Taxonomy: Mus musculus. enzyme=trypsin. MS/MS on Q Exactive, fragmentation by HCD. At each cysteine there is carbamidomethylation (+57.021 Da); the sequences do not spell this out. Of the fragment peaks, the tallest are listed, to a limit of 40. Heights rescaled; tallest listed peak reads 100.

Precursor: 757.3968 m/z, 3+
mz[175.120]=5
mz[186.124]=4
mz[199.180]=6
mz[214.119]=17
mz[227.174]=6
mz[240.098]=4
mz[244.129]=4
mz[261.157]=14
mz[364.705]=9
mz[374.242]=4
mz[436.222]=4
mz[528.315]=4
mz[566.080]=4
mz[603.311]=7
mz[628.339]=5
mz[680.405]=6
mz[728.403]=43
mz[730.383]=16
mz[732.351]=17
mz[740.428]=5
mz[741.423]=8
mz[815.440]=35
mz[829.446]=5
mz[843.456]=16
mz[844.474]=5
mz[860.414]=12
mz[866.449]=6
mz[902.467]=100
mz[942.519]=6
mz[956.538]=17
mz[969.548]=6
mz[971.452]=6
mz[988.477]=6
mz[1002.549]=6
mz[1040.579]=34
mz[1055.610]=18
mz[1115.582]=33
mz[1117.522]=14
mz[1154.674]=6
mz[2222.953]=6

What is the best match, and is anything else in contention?
KTPMGIILDALEQQEDNINK - 0.99

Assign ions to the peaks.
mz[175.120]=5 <n/a>
mz[186.124]=4 <n/a>
mz[199.180]=6 <n/a>
mz[214.119]=17 <n/a>
mz[227.174]=6 <n/a>
mz[240.098]=4 <n/a>
mz[244.129]=4 <y2-NH3>
mz[261.157]=14 <y2>
mz[364.705]=9 <n/a>
mz[374.242]=4 <y3>
mz[436.222]=4 <n/a>
mz[528.315]=4 <n/a>
mz[566.080]=4 <n/a>
mz[603.311]=7 <y5>
mz[628.339]=5 <b6>
mz[680.405]=6 <n/a>
mz[728.403]=43 <n/a>
mz[730.383]=16 <n/a>
mz[732.351]=17 <y6>
mz[740.428]=5 <n/a>
mz[741.423]=8 <b7>
mz[815.440]=35 <n/a>
mz[829.446]=5 <n/a>
mz[843.456]=16 <n/a>
mz[844.474]=5 <n/a>
mz[860.414]=12 <y7>
mz[866.449]=6 <n/a>
mz[902.467]=100 <n/a>
mz[942.519]=6 <n/a>
mz[956.538]=17 <n/a>
mz[969.548]=6 <b9>
mz[971.452]=6 <y8-NH3>
mz[988.477]=6 <y8>
mz[1002.549]=6 <n/a>
mz[1040.579]=34 <b10>
mz[1055.610]=18 <n/a>
mz[1115.582]=33 <n/a>
mz[1117.522]=14 <y9>
mz[1154.674]=6 <n/a>
mz[2222.953]=6 <n/a>
Likely also present: ILGPLADYLVVNVSSPNTAGLR/3 at m/z 757.09, with y1 175.120, b2 227.174, y7 728.403, y8 815.440, y9 902.467, b10 1055.610, y11 1115.582